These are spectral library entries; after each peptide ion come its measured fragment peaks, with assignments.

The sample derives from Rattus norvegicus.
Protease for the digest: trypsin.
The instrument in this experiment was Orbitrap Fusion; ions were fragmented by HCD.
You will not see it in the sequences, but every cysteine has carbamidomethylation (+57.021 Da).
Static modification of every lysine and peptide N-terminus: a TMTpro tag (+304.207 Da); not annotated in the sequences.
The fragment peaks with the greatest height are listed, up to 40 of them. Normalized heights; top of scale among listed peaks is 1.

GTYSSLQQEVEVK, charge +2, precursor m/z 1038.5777
212.5975;0.149,212.6039;0.242
230.1702;0.223,232.1772;0.091
233.1804;0.126,240.0978;0.125
305.2140;0.267 = whole tag,332.1086;0.079
355.1248;0.074,362.2353;0.187 = b1
388.2879;0.123,419.2571;0.125
435.2880;0.098 = a2,451.3196;1.000 = y1
463.2831;0.243 = b2,550.3882;0.395 = y2
580.3621;0.149,598.3516;0.123 = a3
605.3216;0.268,626.3463;0.305 = b3
661.4205;0.109 = y3-H2O,663.4005;0.103
679.4307;0.228 = y3,685.3839;0.078 = a4
713.3782;0.291 = b4,734.4362;0.157
736.3610;0.222,778.5003;0.158 = y4
782.3999;0.244 = b5-H2O,800.4108;0.305 = b5
885.4993;0.127 = a6,895.4846;0.101 = b6-H2O
907.5403;0.102 = y5,913.4938;0.283 = b6
1041.5532;0.361 = b7,1067.4624;0.244
1169.6119;0.140 = b8,1298.6521;0.184 = b9
1397.7255;0.098 = b10,1526.7666;0.107 = b11
Match confidence: 0.99

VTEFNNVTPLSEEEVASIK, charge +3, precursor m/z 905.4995
120.0809;0.078 = imm. F,183.1491;0.135 = int PL-CO
201.1231;0.049 = int VT,211.1439;0.101 = int PL
212.6743;0.050,217.0817;0.079 = int SE
230.1700;0.083,233.1801;0.042
241.0816;0.065 = int EE-H2O,259.0922;0.094 = int EE
280.1652;0.071 = int VTP-H2O,298.1757;0.082 = int VTP
305.2140;0.104 = whole tag,346.1240;0.070 = int SEE
376.2873;0.066 = a1,404.2822;0.223 = b1
409.2076;0.061,418.2979;0.040
427.2181;0.055 = int PLSE,450.3159;0.050
451.3193;1.000 = y1,475.1666;0.039 = int SEEE
475.3194;0.072,505.2669;0.057
505.3301;0.071 = b2,556.2608;0.068 = int PLSEE
564.4034;0.248 = y2,588.4036;0.056
596.8113;0.041,634.3724;0.235 = b3
651.4353;0.305 = y3,685.3032;0.090 = int PLSEEE
722.4725;0.208 = y4,781.4407;0.137 = b4
821.5410;0.048 = y5,895.4832;0.119 = b5
1009.5265;0.181 = b6,1108.5940;0.156 = b7
1191.6310;0.047 = b8-H2O,1209.6421;0.133 = b8
Match confidence: 0.99

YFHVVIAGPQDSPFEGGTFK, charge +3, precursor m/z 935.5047
120.0809;0.096 = imm. F,175.1190;0.140
217.1337;0.141 = int PF-CO,226.1185;0.155 = int PQ
230.1701;0.063,245.1281;0.068 = int PF
305.2141;0.101 = whole tag,324.1189;0.044
341.1450;0.131 = int PQD,362.7083;0.093
374.1705;0.041 = int PFE,375.2347;0.261
376.7059;1.000 = b3^2,388.2878;0.059
398.1669;0.060 = int GPQD,412.2426;0.072
426.2399;0.507 = b4^2,440.2827;0.068 = a1
451.3198;0.308 = y1,468.2777;0.312 = b1
475.7745;0.208 = b5^2,543.2559;0.047
587.3518;0.055 = a2,598.3882;0.196 = y2
615.3459;0.612 = b2,699.4381;0.050 = y3
724.4101;0.138 = a3,752.4049;0.526 = b3
756.4583;0.075 = y4,813.4786;0.204 = y5
823.4784;0.065 = a4,851.4727;0.281 = b4
917.4836;0.144,918.4667;0.202
924.5126;0.052 = y6-H2O,942.5210;0.077 = y6
950.5413;0.254 = b5,1063.6263;0.092 = b6
1134.6637;0.077 = b7,1186.6429;0.073 = y8
Match confidence: 0.99

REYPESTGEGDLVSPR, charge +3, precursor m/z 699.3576
136.0757;0.090 = imm. Y,140.0818;0.096
158.0923;0.086 = y1-NH3,175.1189;0.192 = y1
212.9979;0.133,227.1026;0.108 = int PE
230.1701;0.133,231.1614;0.064 = b1^2
233.1802;0.058,255.1450;0.303 = y2-NH3
272.1715;0.261 = y2,281.6849;0.094
295.6825;0.084 = b2^2,305.2141;0.102 = whole tag
342.1769;0.125 = y3-NH3,359.2034;0.153 = y3
362.2355;0.271,401.2428;0.158
458.2719;0.092 = y4,476.2641;0.060
481.3092;0.175,490.2617;0.109 = b5^2
509.3041;0.435,552.3464;0.089
571.3560;1.000 = y5,573.3316;0.150 = b2-NH3
580.3411;0.360,634.3362;0.064
736.3948;0.251 = b3-NH3,743.4043;0.253 = y7
763.3578;0.443 = b11^2,819.8982;0.064 = b12^2
929.4684;0.156 = y9,968.4642;0.092
969.9698;0.115,970.4700;0.204
1030.5143;0.078 = y10,1117.5474;0.151 = y11
1343.6432;0.161 = y13,1369.5840;0.109
Match confidence: 0.99

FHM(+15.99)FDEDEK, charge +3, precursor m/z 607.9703
120.0810;0.134 = imm. F,203.1179;0.084
209.1033;0.050,212.3965;0.099
221.1033;0.062,230.1702;0.157
231.1128;0.052,233.1803;0.068
245.0768;0.047 = int DE,267.1161;0.054
281.1769;0.298,295.1743;0.644 = b2^2
305.2142;0.218 = whole tag,322.2408;0.047
336.6927;0.248,346.1394;0.058
368.6920;0.157 = b3^2,388.2877;0.085
392.2462;0.048,396.2296;0.073
404.2827;0.094,424.2877;0.248 = a1
433.2731;0.051,447.3249;0.073
451.2805;0.052,451.3197;0.386 = y1
452.2826;1.000 = b1,467.7407;0.154
483.1985;0.045,548.3726;0.124
561.3467;0.171 = a2,580.3629;0.191 = y2
589.3417;0.352 = b2,651.3784;0.081
672.3782;0.068 = b3-CH4SO,695.3892;0.136 = y3
806.4220;0.049 = y4-H2O,824.4323;0.082 = y4
939.4588;0.060 = y5,1059.6238;0.066
Match confidence: 0.99

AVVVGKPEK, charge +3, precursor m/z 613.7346
175.1563;0.090,230.1701;0.535
289.1997;0.046,305.2141;0.344 = whole tag
348.2563;0.144 = a1,376.2511;0.609 = b1
388.2874;0.264,447.3250;0.084 = a2
451.3195;0.405 = y1,475.3197;0.640 = b2
490.3305;0.151 = int GK,519.2894;0.073
521.2894;0.072,546.3951;0.052 = a3
574.3879;0.518 = b3,580.3615;0.058 = y2
581.8935;0.099 = b6^2,589.4002;0.086 = int VGK
645.4647;0.042 = a4,673.4567;0.314 = b4
676.4172;0.044,677.4148;1.000 = y3
688.4670;0.064 = int VVGK,716.4274;0.060 = int GKPE
730.4780;0.067 = b5,747.5044;0.078
787.5410;0.047,841.0347;0.123
1004.6535;0.139,1006.6577;0.175
1008.6195;0.074,1009.6148;0.094
1107.6908;0.045,1108.6951;0.054
1166.7366;0.061 = y5,1208.7620;0.048
1453.9132;0.044,1522.9349;0.150
1524.9385;0.183,1526.9362;0.191
Match confidence: 0.99